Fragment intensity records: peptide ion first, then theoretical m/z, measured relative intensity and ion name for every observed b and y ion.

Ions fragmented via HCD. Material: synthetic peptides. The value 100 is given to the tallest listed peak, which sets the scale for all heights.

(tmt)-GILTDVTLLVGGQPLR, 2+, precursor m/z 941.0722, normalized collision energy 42
	peak_mz:175.119; relInt:52; ion:y1
	peak_mz:287.192; relInt:100; ion:b1
	peak_mz:288.203; relInt:5; ion:y2
	peak_mz:385.256; relInt:30; ion:y3
	peak_mz:400.276; relInt:95; ion:b2
	peak_mz:513.360; relInt:46; ion:b3
	peak_mz:614.407; relInt:15; ion:b4
	peak_mz:627.357; relInt:21; ion:y6
	peak_mz:726.426; relInt:15; ion:y7
	peak_mz:729.434; relInt:100; ion:b5
	peak_mz:828.503; relInt:21; ion:b6
	peak_mz:839.510; relInt:19; ion:y8
	peak_mz:929.551; relInt:43; ion:b7
	peak_mz:952.594; relInt:14; ion:y9
	peak_mz:1042.635; relInt:20; ion:b8
	peak_mz:1053.641; relInt:25; ion:y10
	peak_mz:1152.710; relInt:51; ion:y11
	peak_mz:1155.719; relInt:14; ion:b9
	peak_mz:1267.737; relInt:8; ion:y12
	peak_mz:1368.785; relInt:17; ion:y13
	peak_mz:1481.869; relInt:13; ion:y14

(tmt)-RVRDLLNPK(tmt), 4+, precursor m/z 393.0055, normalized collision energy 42
	peak_mz:193.639; relInt:4; ion:b1++
	peak_mz:214.485; relInt:8; ion:b3+++
	peak_mz:237.168; relInt:13; ion:y2++
	peak_mz:252.827; relInt:100; ion:b4+++
	peak_mz:290.522; relInt:5; ion:b5+++
	peak_mz:321.224; relInt:9; ion:b3++
	peak_mz:366.231; relInt:2; ion:b7+++
	peak_mz:376.276; relInt:67; ion:y1
	peak_mz:378.738; relInt:20; ion:b4++
	peak_mz:435.280; relInt:9; ion:b5++
	peak_mz:473.328; relInt:37; ion:y2
	peak_mz:485.340; relInt:2; ion:b2
	peak_mz:491.822; relInt:5; ion:b6++
	peak_mz:548.843; relInt:4; ion:b7++

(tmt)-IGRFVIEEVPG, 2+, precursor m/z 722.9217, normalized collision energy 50
	peak_mz:173.092; relInt:100; ion:y2
	peak_mz:343.254; relInt:20; ion:b1
	peak_mz:400.276; relInt:9; ion:b2
	peak_mz:401.760; relInt:14; ion:b5++
	peak_mz:458.303; relInt:5; ion:b6++
	peak_mz:522.824; relInt:16; ion:b7++
	peak_mz:556.377; relInt:9; ion:b3
	peak_mz:587.345; relInt:3; ion:b8++
	peak_mz:703.445; relInt:4; ion:b4
	peak_mz:802.514; relInt:6; ion:b5
	peak_mz:915.598; relInt:4; ion:b6
	peak_mz:1044.640; relInt:9; ion:b7
	peak_mz:1173.683; relInt:2; ion:b8

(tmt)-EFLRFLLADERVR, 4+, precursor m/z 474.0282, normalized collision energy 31
	peak_mz:175.119; relInt:3; ion:y1
	peak_mz:215.648; relInt:4; ion:y3++
	peak_mz:274.187; relInt:1; ion:y2
	peak_mz:280.169; relInt:100; ion:y4++
	peak_mz:359.213; relInt:1; ion:b1
	peak_mz:388.237; relInt:2; ion:b4++
	peak_mz:429.743; relInt:2; ion:y7++
	peak_mz:486.285; relInt:2; ion:y8++
	peak_mz:506.281; relInt:2; ion:b2
	peak_mz:512.300; relInt:1; ion:y12+++
	peak_mz:518.313; relInt:3; ion:b6++
	peak_mz:540.642; relInt:2; ion:b11+++
	peak_mz:559.819; relInt:3; ion:y9++
	peak_mz:574.855; relInt:3; ion:b7++
	peak_mz:610.374; relInt:2; ion:b8++
	peak_mz:667.887; relInt:69; ion:b9++

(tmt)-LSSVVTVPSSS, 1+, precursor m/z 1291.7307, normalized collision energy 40
	peak_mz:193.082; relInt:1; ion:y2
	peak_mz:343.254; relInt:40; ion:b1
	peak_mz:377.167; relInt:4; ion:y4
	peak_mz:430.286; relInt:42; ion:b2
	peak_mz:517.318; relInt:100; ion:b3
	peak_mz:616.387; relInt:71; ion:b4
	peak_mz:715.455; relInt:39; ion:b5
	peak_mz:816.503; relInt:10; ion:b6

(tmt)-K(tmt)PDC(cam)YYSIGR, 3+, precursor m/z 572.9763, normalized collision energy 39
	peak_mz:175.119; relInt:40; ion:y1
	peak_mz:232.140; relInt:7; ion:y2
	peak_mz:294.218; relInt:40; ion:b1++
	peak_mz:342.744; relInt:5; ion:b2++
	peak_mz:345.224; relInt:5; ion:y3
	peak_mz:400.258; relInt:100; ion:b3++
	peak_mz:432.257; relInt:13; ion:y4
	peak_mz:480.273; relInt:21; ion:b4++
	peak_mz:561.805; relInt:27; ion:b5++
	peak_mz:565.750; relInt:4; ion:y9++
	peak_mz:587.428; relInt:15; ion:b1
	peak_mz:595.320; relInt:17; ion:y5
	peak_mz:643.336; relInt:17; ion:b6++
	peak_mz:686.852; relInt:20; ion:b7++
	peak_mz:758.383; relInt:10; ion:y6
	peak_mz:771.905; relInt:8; ion:b9++
	peak_mz:918.414; relInt:40; ion:y7
	peak_mz:1033.441; relInt:5; ion:y8
	peak_mz:1130.494; relInt:41; ion:y9

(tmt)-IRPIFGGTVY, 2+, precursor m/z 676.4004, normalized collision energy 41
	peak_mz:182.081; relInt:82; ion:y1
	peak_mz:281.150; relInt:27; ion:y2
	peak_mz:343.254; relInt:37; ion:b1
	peak_mz:428.784; relInt:15; ion:b5++
	peak_mz:457.295; relInt:13; ion:b6++
	peak_mz:485.805; relInt:100; ion:b7++
	peak_mz:499.355; relInt:45; ion:b2
	peak_mz:536.329; relInt:97; ion:b8++
	peak_mz:585.863; relInt:22; ion:b9++
	peak_mz:596.408; relInt:5; ion:b3
	peak_mz:709.492; relInt:18; ion:b4
	peak_mz:853.445; relInt:7; ion:y8
	peak_mz:856.561; relInt:17; ion:b5
	peak_mz:913.582; relInt:32; ion:b6
	peak_mz:970.604; relInt:63; ion:b7
	peak_mz:1009.547; relInt:13; ion:y9
	peak_mz:1071.651; relInt:70; ion:b8
	peak_mz:1170.720; relInt:3; ion:b9

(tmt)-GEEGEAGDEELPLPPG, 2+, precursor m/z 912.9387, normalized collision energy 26
	peak_mz:173.092; relInt:9; ion:y2
	peak_mz:270.145; relInt:100; ion:y3
	peak_mz:480.282; relInt:6; ion:y5
	peak_mz:545.277; relInt:1; ion:b3
	peak_mz:731.341; relInt:3; ion:b5
	peak_mz:802.378; relInt:2; ion:b6
	peak_mz:859.399; relInt:1; ion:b7
	peak_mz:974.426; relInt:5; ion:b8
	peak_mz:1103.469; relInt:2; ion:b9
	peak_mz:1232.512; relInt:10; ion:b10
	peak_mz:1345.596; relInt:20; ion:b11
	peak_mz:1442.648; relInt:2; ion:b12
	peak_mz:1555.733; relInt:28; ion:b13

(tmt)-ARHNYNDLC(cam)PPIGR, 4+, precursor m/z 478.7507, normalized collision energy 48
	peak_mz:175.119; relInt:41; ion:y1
	peak_mz:221.642; relInt:10; ion:y4++
	peak_mz:229.158; relInt:4; ion:b2++
	peak_mz:232.140; relInt:15; ion:y2
	peak_mz:270.169; relInt:7; ion:y5++
	peak_mz:297.687; relInt:10; ion:b3++
	peak_mz:301.207; relInt:7; ion:b1
	peak_mz:345.224; relInt:14; ion:y3
	peak_mz:354.709; relInt:19; ion:b4++
	peak_mz:405.214; relInt:6; ion:b8+++
	peak_mz:436.240; relInt:12; ion:b5++
	peak_mz:442.277; relInt:65; ion:y4
	peak_mz:457.308; relInt:9; ion:b2
	peak_mz:493.262; relInt:39; ion:b6++
	peak_mz:539.330; relInt:56; ion:y5
	peak_mz:550.775; relInt:100; ion:b7++
	peak_mz:594.367; relInt:3; ion:b3
	peak_mz:699.361; relInt:4; ion:y6
	peak_mz:708.410; relInt:2; ion:b4
	peak_mz:1100.543; relInt:3; ion:b7

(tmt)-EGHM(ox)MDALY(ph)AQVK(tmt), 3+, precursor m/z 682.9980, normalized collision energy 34
	peak_mz:277.150; relInt:12; ion:b3++
	peak_mz:350.668; relInt:31; ion:b4++
	peak_mz:359.213; relInt:2; ion:b1
	peak_mz:376.276; relInt:55; ion:y1
	peak_mz:416.188; relInt:6; ion:b5++
	peak_mz:416.234; relInt:2; ion:b2
	peak_mz:473.702; relInt:100; ion:b6++
	peak_mz:475.344; relInt:42; ion:y2
	peak_mz:509.220; relInt:99; ion:b7++
	peak_mz:515.780; relInt:3; ion:y6++
	peak_mz:553.293; relInt:17; ion:b3
	peak_mz:565.762; relInt:19; ion:b8++
	peak_mz:603.403; relInt:28; ion:y3
	peak_mz:674.440; relInt:50; ion:y4
	peak_mz:687.277; relInt:29; ion:b9++
	peak_mz:700.329; relInt:4; ion:b4
	peak_mz:722.796; relInt:7; ion:b10++
	peak_mz:786.825; relInt:3; ion:b11++
	peak_mz:831.369; relInt:2; ion:b5
	peak_mz:917.469; relInt:22; ion:y5
	peak_mz:946.396; relInt:5; ion:b6
	peak_mz:1017.433; relInt:5; ion:b7
	peak_mz:1030.554; relInt:6; ion:y6
	peak_mz:1101.591; relInt:2; ion:y7
	peak_mz:1130.517; relInt:1; ion:b8
	peak_mz:1216.618; relInt:1; ion:y8

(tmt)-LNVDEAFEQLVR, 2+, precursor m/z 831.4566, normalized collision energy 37
	peak_mz:175.119; relInt:100; ion:y1
	peak_mz:274.187; relInt:11; ion:y2
	peak_mz:343.254; relInt:66; ion:b1
	peak_mz:387.271; relInt:8; ion:y3
	peak_mz:457.297; relInt:53; ion:b2
	peak_mz:515.330; relInt:44; ion:y4
	peak_mz:556.366; relInt:21; ion:b3
	peak_mz:644.373; relInt:7; ion:y5
	peak_mz:671.393; relInt:77; ion:b4
	peak_mz:791.441; relInt:13; ion:y6
	peak_mz:800.435; relInt:46; ion:b5
	peak_mz:862.478; relInt:40; ion:y7
	peak_mz:871.472; relInt:89; ion:b6
	peak_mz:991.521; relInt:85; ion:y8
	peak_mz:1018.541; relInt:37; ion:b7
	peak_mz:1106.548; relInt:34; ion:y9
	peak_mz:1147.583; relInt:44; ion:b8
	peak_mz:1205.616; relInt:22; ion:y10
	peak_mz:1275.642; relInt:33; ion:b9
	peak_mz:1319.659; relInt:62; ion:y11
	peak_mz:1388.726; relInt:14; ion:b10
	peak_mz:1487.794; relInt:18; ion:b11

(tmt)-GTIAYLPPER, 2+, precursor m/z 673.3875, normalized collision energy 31
	peak_mz:175.119; relInt:40; ion:y1
	peak_mz:287.192; relInt:7; ion:b1
	peak_mz:388.239; relInt:14; ion:b2
	peak_mz:401.214; relInt:4; ion:y3
	peak_mz:498.267; relInt:36; ion:y4
	peak_mz:501.323; relInt:14; ion:b3
	peak_mz:572.361; relInt:31; ion:b4
	peak_mz:611.351; relInt:9; ion:y5
	peak_mz:735.424; relInt:81; ion:b5
	peak_mz:774.414; relInt:14; ion:y6
	peak_mz:845.452; relInt:23; ion:y7
	peak_mz:848.508; relInt:100; ion:b6
	peak_mz:945.561; relInt:2; ion:b7
	peak_mz:958.536; relInt:13; ion:y8
	peak_mz:1059.583; relInt:10; ion:y9
	peak_mz:1171.656; relInt:15; ion:b9

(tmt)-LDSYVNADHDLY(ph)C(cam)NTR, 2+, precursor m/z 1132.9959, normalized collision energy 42
	peak_mz:175.119; relInt:34; ion:y1
	peak_mz:276.167; relInt:14; ion:y2
	peak_mz:343.254; relInt:33; ion:b1
	peak_mz:390.210; relInt:10; ion:y3
	peak_mz:458.281; relInt:100; ion:b2
	peak_mz:545.313; relInt:50; ion:b3
	peak_mz:550.240; relInt:9; ion:y4
	peak_mz:708.377; relInt:37; ion:b4
	peak_mz:793.270; relInt:4; ion:y5
	peak_mz:807.445; relInt:16; ion:b5
	peak_mz:906.354; relInt:24; ion:y6
	peak_mz:921.488; relInt:14; ion:b6
	peak_mz:992.525; relInt:5; ion:b7
	peak_mz:1021.381; relInt:5; ion:y7
	peak_mz:1107.552; relInt:21; ion:b8
	peak_mz:1158.440; relInt:13; ion:y8

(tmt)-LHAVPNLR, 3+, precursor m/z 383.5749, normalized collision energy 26
	peak_mz:175.119; relInt:5; ion:y1
	peak_mz:240.660; relInt:53; ion:b2++
	peak_mz:250.153; relInt:21; ion:y4++
	peak_mz:276.179; relInt:48; ion:b3++
	peak_mz:288.203; relInt:2; ion:y2
	peak_mz:325.713; relInt:6; ion:b4++
	peak_mz:343.254; relInt:8; ion:b1
	peak_mz:402.246; relInt:6; ion:y3
	peak_mz:480.313; relInt:33; ion:b2
	peak_mz:499.299; relInt:100; ion:y4
	peak_mz:551.350; relInt:34; ion:b3
	peak_mz:598.367; relInt:8; ion:y5
	peak_mz:650.419; relInt:5; ion:b4
	peak_mz:669.404; relInt:5; ion:y6